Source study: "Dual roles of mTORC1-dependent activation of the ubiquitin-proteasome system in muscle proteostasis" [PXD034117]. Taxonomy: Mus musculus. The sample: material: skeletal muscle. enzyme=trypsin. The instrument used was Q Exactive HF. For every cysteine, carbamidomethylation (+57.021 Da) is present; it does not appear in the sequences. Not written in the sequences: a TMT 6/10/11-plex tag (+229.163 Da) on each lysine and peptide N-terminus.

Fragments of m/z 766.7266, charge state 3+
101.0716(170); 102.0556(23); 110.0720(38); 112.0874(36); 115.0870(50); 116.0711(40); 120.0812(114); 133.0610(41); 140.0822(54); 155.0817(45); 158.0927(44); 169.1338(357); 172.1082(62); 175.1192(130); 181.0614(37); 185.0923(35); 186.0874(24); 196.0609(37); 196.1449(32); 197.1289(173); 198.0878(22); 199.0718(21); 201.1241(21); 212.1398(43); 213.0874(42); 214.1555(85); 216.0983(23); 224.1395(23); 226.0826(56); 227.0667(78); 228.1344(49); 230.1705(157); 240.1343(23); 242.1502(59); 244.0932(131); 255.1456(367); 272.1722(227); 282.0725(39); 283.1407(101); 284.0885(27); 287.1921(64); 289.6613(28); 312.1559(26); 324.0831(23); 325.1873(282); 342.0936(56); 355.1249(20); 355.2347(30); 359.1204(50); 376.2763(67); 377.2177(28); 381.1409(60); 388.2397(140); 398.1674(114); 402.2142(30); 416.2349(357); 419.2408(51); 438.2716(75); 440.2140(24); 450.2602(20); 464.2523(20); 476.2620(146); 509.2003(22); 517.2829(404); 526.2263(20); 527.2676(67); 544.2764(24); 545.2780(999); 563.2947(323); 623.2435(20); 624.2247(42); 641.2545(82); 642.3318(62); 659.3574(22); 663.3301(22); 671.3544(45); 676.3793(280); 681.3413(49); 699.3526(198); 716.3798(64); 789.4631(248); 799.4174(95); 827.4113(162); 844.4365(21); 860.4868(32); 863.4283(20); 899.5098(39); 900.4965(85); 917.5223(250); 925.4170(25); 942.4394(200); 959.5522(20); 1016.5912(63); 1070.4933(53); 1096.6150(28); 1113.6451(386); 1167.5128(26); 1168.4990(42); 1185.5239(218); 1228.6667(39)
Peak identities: 101.0716 imm(Q), 102.0556 imm(E), 112.0874 imm(R-NH3), 120.0812 imm(F), 155.0817 int. PG, 158.0927 y1-NH3, 169.1338 int. PV-CO, 175.1192 y1, 185.0923 int. DP-CO, 186.0874 int. GQ, 197.1289 int. PV, 201.1241 int. LS, 213.0874 int. DP, 214.1555 int. QL-CO, 216.0983 int. QD-CO, 228.1344 int. VQ, 230.1705 cleaved tag, 242.1502 int. QL, 244.0932 int. QD, 255.1456 y2-NH3, 272.1722 y2, 283.1407 int. PGQ, 287.1921 b1, 312.1559 int. DPV, 325.1873 int. PVQ, 355.2347 int. QLL, 359.1204 int. DQD, 388.2397 a2, 398.1674 int. PGQD, 402.2142 y3-NH3, 416.2349 b2, 419.2408 y3, 438.2716 int. PVQL, 440.2140 int. QDPV, 450.2602 y8-H2O++, 476.2620 y4, 517.2829 a3, 526.2263 int. PGQDQ, 527.2676 b3-H2O, 545.2780 b3, 563.2947 y5, 641.2545 int. PGQDQD, 642.3318 b4, 659.3574 y6-NH3, 671.3544 a5, 676.3793 y6, 681.3413 b5-H2O, 699.3526 b5, 789.4631 y7, 799.4174 a6, 827.4113 b6, 899.5098 y8-H2O, 900.4965 y8-NH3, 917.5223 y8, 925.4170 b7-NH3, 942.4394 b7, 1016.5912 y9, 1070.4933 b8, 1096.6150 y10-NH3, 1113.6451 y10, 1167.5128 b9-H2O, 1168.4990 b9-NH3, 1185.5239 b9, 1228.6667 y11
Assignment: GEEPGQDQDPVQLLSGFPR
How sure: very strong, 99%
Also possible: none found
Chemical formula: C97[13C]4H157N26[15N]O34 | Theoretical neutral mass: 2297.1491 Da | Explained intensity: 86% | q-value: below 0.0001 | Source protein: UBX domain-containing protein 1 (Ubxn1, Q922Y1) | Location: 248-266 | Neutral mass: 2297.158 Da